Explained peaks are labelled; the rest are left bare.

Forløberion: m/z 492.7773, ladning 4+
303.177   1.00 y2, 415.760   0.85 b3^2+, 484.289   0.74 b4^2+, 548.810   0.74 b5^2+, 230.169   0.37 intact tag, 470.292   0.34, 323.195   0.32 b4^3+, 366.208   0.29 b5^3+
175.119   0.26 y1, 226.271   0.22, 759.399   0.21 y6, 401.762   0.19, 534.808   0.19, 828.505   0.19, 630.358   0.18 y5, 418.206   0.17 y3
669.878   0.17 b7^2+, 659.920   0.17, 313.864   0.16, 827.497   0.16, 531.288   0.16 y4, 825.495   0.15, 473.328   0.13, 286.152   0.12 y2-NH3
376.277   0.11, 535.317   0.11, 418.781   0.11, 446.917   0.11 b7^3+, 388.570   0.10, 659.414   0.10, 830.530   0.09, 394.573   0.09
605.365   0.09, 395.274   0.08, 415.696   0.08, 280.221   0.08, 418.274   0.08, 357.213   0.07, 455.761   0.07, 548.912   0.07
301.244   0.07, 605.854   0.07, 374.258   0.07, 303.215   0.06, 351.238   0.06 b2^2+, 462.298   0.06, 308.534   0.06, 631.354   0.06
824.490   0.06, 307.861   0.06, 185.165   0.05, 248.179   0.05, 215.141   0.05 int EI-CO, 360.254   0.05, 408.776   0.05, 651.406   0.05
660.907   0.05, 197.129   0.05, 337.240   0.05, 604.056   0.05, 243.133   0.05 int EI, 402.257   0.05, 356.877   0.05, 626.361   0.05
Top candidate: [TMT6plex]-NK[TMT6plex]EHEIEVIDQR (confident)
Elemental formula: C79[13C]8H144N22[15N]2O27; Monoisotopic mass: 1967.0842 Da; Precursor error: -2.1 ppm; Bonds covered: 10 of 11; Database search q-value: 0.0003; Protein: YEATS domain-containing protein 2 (YEATS2, Q9ULM3); Residues: 56-67; Neutral mass: 1967.080 Da; Order not fixed by the main ion series: N1-K2

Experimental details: The sample analysed here came from Homo sapiens. Proteins were cut into peptides with trypsin. The spectra come from Orbitrap Fusion, and fragmentation was by HCD.